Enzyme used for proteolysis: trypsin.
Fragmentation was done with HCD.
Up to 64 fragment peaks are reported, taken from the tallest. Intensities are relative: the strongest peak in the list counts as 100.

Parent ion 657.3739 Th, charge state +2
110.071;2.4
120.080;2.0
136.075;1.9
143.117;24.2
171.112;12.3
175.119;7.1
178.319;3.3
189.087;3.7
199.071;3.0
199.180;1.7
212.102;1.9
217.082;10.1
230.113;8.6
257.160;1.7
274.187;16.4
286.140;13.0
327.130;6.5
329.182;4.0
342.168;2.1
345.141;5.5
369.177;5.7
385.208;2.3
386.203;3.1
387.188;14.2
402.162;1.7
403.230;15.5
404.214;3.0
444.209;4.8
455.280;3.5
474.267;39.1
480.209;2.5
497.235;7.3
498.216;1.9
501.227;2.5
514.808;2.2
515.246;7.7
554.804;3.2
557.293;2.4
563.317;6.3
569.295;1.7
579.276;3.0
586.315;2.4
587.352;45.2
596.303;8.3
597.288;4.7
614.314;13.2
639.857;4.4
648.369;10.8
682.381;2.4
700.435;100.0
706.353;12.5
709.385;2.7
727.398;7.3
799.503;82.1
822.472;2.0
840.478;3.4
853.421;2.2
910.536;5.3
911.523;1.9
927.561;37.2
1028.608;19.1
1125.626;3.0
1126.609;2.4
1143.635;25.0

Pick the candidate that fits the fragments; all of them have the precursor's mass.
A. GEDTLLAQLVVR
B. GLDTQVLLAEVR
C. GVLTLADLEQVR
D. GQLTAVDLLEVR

Option B: GLDTQVLLAEVR. Matching the b and y ions to the spectrum gives 2 for A, 19 for B, 2 for C and 4 for D.

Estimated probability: 99%
Fragment annotation: a2+ = 143.12; b2+ = 171.11; y1+ = 175.12; internal DT-CO = 189.09; internal DT-H2O = 199.07; internal TQ-H2O = 212.10; internal DT = 217.08; internal TQ = 230.11; y2-NH3+ = 257.16; y2+ = 274.19; b3+ = 286.14; internal DTQ-H2O = 327.13; internal TQV = 329.18; internal DTQ = 345.14; b4-H2O+ = 369.18; y3-NH3+ = 386.20; b4+ = 387.19; y3+ = 403.23; internal DTQV = 444.21; y8-H2O++ = 455.28; y4+ = 474.27; b5-H2O+ = 497.24; b5-NH3+ = 498.22; y9++ = 514.81; b5+ = 515.25; y10-H2O++ = 563.32; y5+ = 587.35; b6-H2O+ = 596.30; b6-NH3+ = 597.29; b6+ = 614.31; parent-H2O++ = 648.37; y6+ = 700.44; b7-H2O+ = 709.39; b7+ = 727.40; y7+ = 799.50; b8-H2O+ = 822.47; b8+ = 840.48; y8-NH3+ = 910.54; b9+ = 911.52; y8+ = 927.56; y9+ = 1028.61; y10-H2O+ = 1125.63; y10-NH3+ = 1126.61; y10+ = 1143.64